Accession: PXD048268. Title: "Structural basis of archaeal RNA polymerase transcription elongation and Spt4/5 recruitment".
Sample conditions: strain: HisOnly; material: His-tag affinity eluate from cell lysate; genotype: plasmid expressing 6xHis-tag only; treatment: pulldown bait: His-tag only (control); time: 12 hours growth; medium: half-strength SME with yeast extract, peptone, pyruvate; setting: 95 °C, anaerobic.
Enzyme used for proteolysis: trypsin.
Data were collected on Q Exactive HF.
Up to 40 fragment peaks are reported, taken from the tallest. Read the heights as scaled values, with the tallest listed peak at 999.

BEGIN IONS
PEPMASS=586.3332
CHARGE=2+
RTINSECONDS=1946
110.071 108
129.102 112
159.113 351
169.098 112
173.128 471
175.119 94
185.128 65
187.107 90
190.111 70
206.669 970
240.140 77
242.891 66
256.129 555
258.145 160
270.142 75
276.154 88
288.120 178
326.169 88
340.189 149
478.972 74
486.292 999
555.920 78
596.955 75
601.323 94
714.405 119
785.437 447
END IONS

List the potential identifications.
1. VSSIALDPIEK	99%

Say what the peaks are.
129.102: y1-H2O
159.113: a2
169.098: b2-H2O
185.128: int(IA)
187.107: b2
256.129: b3-H2O
258.145: y2-H2O
276.154: y2
326.169: int(LDP)
340.189: int(PIE)
486.292: y4
601.323: y5
714.405: y6
785.437: y7

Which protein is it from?
Radical SAM core domain-containing protein (PF1397, Q8U132), residues 60 to 70 (shared; other genes: 1).